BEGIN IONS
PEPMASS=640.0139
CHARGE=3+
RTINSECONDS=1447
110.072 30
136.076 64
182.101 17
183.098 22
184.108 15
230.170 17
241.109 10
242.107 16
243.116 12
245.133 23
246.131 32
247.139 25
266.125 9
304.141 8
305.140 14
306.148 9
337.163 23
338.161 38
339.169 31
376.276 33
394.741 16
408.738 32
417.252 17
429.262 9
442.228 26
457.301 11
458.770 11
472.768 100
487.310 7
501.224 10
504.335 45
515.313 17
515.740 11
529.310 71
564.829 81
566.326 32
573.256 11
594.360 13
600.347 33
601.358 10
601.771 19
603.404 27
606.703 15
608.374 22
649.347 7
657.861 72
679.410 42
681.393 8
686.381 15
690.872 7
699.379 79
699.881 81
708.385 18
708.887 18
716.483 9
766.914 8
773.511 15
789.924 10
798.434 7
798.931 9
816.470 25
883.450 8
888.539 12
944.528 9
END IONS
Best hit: (tmt)-NLHSSDM(ox)N(deam)GLVQK(tmt)
Confidence: 90%
Modified residues: a TMT 6/10/11-plex tag on the N-terminus, oxidation on M7, deamidation on N8 and a TMT 6/10/11-plex tag on K13
Theoretical neutral mass: 1917.0032 Da
Explained intensity: 19%
Bonds covered: 10 of 12
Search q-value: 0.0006
Protein match: Laminin subunit alpha-4 (Lama4, F1LTF8)
Location: 600-612
Neutral mass: 1917.020 Da
Residues whose order the peaks leave open: N1-L2, S5-D6
Fragment assignments:
110.072 → immonium H
230.170 → intact tag
376.276 → y1
442.228 → b6^2+
457.301 → b2
487.310 → y2-17
504.335 → y2
515.740 → b7^2+
573.256 → b8^2+
594.360 → b3
601.771 → b9^2+
603.404 → y3
681.393 → b4
716.483 → y4
773.511 → y5
883.450 → b6
888.539 → y6

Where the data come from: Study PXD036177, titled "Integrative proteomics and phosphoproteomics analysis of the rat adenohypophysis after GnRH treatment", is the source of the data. The sample was obtained from Rattus norvegicus. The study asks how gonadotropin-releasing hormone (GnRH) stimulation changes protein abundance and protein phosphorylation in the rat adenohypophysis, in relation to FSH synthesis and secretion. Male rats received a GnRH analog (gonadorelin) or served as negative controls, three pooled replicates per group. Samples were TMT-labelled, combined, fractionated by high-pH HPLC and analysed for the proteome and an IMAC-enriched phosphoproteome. Experimental condition: material: adenohypophysis; multiplexed conditions: negative control and GnRH (gonadorelin) treated. Cleavage enzyme: trypsin. Recorded with HCD fragmentation (instrument: Q Exactive HF).